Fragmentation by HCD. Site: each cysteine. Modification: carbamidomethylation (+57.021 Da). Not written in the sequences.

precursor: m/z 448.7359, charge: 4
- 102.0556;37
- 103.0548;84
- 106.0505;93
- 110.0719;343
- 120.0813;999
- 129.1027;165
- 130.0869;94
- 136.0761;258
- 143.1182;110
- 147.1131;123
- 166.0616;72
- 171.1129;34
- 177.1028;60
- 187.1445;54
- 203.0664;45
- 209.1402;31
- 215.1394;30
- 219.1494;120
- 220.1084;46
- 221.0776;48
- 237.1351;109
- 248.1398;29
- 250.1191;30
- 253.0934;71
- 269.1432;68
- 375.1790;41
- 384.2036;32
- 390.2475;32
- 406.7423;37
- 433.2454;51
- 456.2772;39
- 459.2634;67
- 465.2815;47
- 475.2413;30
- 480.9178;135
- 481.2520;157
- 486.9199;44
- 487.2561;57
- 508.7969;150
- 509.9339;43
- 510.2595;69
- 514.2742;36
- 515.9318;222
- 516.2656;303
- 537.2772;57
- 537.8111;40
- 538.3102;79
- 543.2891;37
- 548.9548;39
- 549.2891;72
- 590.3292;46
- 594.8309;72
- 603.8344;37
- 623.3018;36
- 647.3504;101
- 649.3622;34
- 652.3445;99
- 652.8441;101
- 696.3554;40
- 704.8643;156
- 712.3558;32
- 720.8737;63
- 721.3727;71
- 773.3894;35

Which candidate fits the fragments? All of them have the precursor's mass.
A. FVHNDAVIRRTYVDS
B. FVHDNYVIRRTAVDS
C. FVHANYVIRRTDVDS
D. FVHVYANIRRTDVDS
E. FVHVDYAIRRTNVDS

Answer: B
The b and y ion matches total 8 for A, 12 for B, 8 for C, 8 for D and 7 for E.

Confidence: 99%
Peak annotations: y_1 = 106.05; immonium H = 110.07; immonium F = 120.08; immonium Y = 136.08; AV-CO internal = 143.12; AV internal = 171.11; y_2-H2O = 203.07; VH-CO internal = 209.14; a_2 = 219.15; y_2 = 221.08; VH internal = 237.14; b_4++ = 250.12; HD internal = 253.09; b_3 = 384.20; y_8++ = 459.26; y_9++ = 508.80; y_13+++ = 515.93; y_13+++ M+1 = 516.27; y_14+++ = 548.95; y_14+++ M+1 = 549.29; y_10++ = 590.33; y_11++ = 647.35; y_12-NH3++ = 696.36; y_12++ = 704.86; y_13++ = 773.39